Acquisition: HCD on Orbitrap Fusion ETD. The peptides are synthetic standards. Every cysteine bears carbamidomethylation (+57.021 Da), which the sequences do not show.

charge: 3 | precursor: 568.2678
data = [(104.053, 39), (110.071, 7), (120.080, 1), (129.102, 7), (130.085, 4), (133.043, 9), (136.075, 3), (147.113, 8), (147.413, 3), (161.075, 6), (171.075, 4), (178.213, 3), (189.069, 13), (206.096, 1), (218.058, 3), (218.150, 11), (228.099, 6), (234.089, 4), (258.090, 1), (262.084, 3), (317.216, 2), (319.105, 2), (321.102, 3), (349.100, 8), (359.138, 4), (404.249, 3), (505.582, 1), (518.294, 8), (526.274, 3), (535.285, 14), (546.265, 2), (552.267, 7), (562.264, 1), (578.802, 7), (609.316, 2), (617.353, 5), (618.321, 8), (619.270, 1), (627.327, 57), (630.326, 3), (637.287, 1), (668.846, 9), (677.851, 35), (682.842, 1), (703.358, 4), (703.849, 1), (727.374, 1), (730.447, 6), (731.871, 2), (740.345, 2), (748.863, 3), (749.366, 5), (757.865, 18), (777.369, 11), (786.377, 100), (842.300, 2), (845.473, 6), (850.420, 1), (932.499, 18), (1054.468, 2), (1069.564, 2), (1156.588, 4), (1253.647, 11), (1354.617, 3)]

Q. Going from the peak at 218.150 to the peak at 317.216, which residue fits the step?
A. The spacing of 99.066 matches valine (V), whose residue mass is 99.068.

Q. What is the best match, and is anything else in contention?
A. MGCTPSHSDLVNSVAK 99%

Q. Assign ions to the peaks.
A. 104.053: immonium M; 110.071: immonium H; 129.102: y1-H2O; 130.085: y1-NH3; 133.043: immonium C(cam); 147.113: y1; 161.075: a2; 189.069: b2; 218.058: internal GC; 218.150: y2; 234.089: internal CT-CO; 262.084: internal CT; 317.216: y3; 319.105: internal GCT; 321.102: a3; 349.100: b3; 359.138: internal CTP; 404.249: y4; 505.582: y14^3; 518.294: y5; 526.274: y10-H2O^2; 535.285: y10^2; 562.264: precursor-H2O^3; 578.802: y11^2; 618.321: y12-H2O^2; 627.327: y12^2; 637.287: internal PSHSDL; 668.846: y13-H2O^2; 677.851: y13^2; 730.447: y7; 748.863: y14-H2O^2; 757.865: y14^2; 777.369: y15-H2O^2; 786.377: y15^2; 845.473: y8; 932.499: y9; 1069.564: y10; 1156.588: y11; 1253.647: y12